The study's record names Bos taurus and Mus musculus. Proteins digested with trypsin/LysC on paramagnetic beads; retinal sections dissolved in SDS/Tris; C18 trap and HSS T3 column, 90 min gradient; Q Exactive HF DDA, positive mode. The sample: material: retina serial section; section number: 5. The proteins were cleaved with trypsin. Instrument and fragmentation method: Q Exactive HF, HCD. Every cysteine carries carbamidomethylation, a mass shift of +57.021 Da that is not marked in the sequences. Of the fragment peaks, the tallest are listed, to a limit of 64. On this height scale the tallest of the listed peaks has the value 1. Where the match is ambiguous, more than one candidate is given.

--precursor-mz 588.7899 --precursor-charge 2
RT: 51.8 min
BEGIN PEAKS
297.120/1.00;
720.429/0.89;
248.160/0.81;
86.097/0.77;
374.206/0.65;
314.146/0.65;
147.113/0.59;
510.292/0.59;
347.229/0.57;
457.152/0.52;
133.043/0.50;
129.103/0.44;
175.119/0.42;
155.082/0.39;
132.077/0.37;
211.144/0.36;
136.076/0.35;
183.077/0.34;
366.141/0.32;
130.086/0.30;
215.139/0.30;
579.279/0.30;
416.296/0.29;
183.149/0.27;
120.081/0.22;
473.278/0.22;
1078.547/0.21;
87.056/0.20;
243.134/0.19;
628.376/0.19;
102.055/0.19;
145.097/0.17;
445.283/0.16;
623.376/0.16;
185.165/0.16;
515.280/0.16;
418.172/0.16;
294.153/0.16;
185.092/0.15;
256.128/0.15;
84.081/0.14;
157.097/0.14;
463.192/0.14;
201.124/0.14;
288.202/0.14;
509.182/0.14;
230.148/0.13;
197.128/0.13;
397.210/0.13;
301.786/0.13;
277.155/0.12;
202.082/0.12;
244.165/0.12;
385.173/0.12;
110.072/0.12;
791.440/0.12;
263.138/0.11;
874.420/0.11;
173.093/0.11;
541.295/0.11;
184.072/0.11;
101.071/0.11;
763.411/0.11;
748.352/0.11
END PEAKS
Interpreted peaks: {"84.08": "imm(K-17)", "86.10": "imm(L/I)", "87.06": "imm(N)", "101.07": "imm(Q)", "129.10": "y1-18", "130.09": "y1-17", "133.04": "imm(C(cam))", "136.08": "imm(Y)", "147.11": "y1", "155.08": "a2", "183.08": "b2", "183.15": "int. PL-28", "201.12": "int. VT", "211.14": "int. PL", "230.15": "y2-18", "248.16": "y2", "263.14": "int. YV", "277.16": "int. LY", "297.12": "b3", "347.23": "y3", "374.21": "int. PLY", "457.15": "b4", "473.28": "int. PLYV", "510.29": "y4", "623.38": "y5", "720.43": "y6"}
Peptide call: (pyro)-QANCPLYVTK
How sure: 0.99
Modifications: cyclisation to pyroglutamate on the N-terminus
Calculated monoisotopic mass: 1175.5645 Da
Precursor mass error: +0.6 ppm
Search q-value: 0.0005
Organism: Mus musculus
Stretches of unproven order: Q1-A2